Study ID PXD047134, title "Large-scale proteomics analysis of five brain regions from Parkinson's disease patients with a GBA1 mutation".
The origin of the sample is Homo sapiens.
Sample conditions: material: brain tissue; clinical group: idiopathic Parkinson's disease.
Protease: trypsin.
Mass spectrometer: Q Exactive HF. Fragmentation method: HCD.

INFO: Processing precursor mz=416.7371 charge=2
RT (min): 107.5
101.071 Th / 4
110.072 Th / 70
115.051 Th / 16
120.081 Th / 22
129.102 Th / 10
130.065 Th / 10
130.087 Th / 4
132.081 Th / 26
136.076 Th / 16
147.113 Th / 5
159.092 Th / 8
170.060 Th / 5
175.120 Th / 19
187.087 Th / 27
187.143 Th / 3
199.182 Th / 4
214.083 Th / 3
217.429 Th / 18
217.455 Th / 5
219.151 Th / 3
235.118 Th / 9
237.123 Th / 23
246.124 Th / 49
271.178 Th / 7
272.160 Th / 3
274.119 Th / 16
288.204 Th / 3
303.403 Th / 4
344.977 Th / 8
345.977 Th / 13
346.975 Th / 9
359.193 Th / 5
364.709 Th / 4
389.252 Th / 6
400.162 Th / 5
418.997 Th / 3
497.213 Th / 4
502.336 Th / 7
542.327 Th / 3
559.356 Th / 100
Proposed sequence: SWGLTLR
Estimated confidence: 0.99
Mods: none
Formula: C38H61N11O10
Error: -0.8 ppm
Share of listed intensity explained: 40%
Source protein: Vesicular inhibitory amino acid transporter (SLC32A1, Q9H598)
Measured neutral mass: 831.460 Da
Stretches of unproven order: S1-W2
Annotated peaks:
101.071 Th / 4 ?
110.072 Th / 70 ?
115.051 Th / 16 ?
120.081 Th / 22 ?
129.102 Th / 10 ?
130.065 Th / 10 ?
130.087 Th / 4 ?
132.081 Th / 26 ?
136.076 Th / 16 ?
147.113 Th / 5 ?
159.092 Th / 8 immonium W
170.060 Th / 5 ?
175.120 Th / 19 y1
187.087 Th / 27 ?
187.143 Th / 3 ?
199.182 Th / 4 ?
214.083 Th / 3 ?
217.429 Th / 18 ?
217.455 Th / 5 ?
219.151 Th / 3 ?
235.118 Th / 9 ?
237.123 Th / 23 ?
246.124 Th / 49 a2
271.178 Th / 7 y2-NH3
272.160 Th / 3 internal GLT
274.119 Th / 16 b2
288.204 Th / 3 y2
303.403 Th / 4 ?
344.977 Th / 8 ?
345.977 Th / 13 ?
346.975 Th / 9 ?
359.193 Th / 5 ?
364.709 Th / 4 y6-NH3++
389.252 Th / 6 y3
400.162 Th / 5 ?
418.997 Th / 3 ?
497.213 Th / 4 ?
502.336 Th / 7 y4
542.327 Th / 3 y5-NH3
559.356 Th / 100 y5